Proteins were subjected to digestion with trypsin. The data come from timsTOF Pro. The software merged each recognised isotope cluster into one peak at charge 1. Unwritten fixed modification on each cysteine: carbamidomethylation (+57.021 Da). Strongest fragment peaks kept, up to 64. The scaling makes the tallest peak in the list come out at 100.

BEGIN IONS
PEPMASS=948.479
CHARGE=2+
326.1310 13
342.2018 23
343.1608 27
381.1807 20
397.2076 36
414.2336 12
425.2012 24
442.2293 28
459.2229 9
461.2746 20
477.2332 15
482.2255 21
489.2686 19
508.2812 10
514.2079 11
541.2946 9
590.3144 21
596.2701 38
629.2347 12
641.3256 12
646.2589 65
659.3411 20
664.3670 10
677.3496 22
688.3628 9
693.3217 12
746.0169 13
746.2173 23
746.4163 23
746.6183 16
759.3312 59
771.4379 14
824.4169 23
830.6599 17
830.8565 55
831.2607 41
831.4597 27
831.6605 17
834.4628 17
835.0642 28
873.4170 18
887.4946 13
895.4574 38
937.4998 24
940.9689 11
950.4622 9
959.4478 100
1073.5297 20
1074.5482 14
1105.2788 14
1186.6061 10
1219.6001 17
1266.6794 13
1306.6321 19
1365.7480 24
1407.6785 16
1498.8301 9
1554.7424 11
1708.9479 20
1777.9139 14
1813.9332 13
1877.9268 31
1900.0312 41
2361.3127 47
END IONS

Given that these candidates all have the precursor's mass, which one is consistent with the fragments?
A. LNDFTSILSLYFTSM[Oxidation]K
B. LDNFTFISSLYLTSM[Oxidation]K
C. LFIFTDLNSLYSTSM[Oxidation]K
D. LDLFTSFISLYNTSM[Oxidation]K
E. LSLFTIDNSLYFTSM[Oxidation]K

D, that is, LDLFTSFISLYNTSM[Oxidation]K. Compare the matched b and y ions: 3 for A, 3 for B, 2 for C, 15 for D and 3 for E.

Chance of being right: 0.99
Peak labels: y3 381.1807; y4 482.2255; y5 596.2701; y6 759.3312; y8 959.4478; y10 1219.6001; y11 1306.6321; y12 1407.6785; y13 1554.7424; b3 342.2018; b4 489.2686; b5 590.3144; b6 677.3496; b7 824.4169; b8 937.4998; b6-H2O 659.3411; a4 461.2746; DLFT internal 477.2332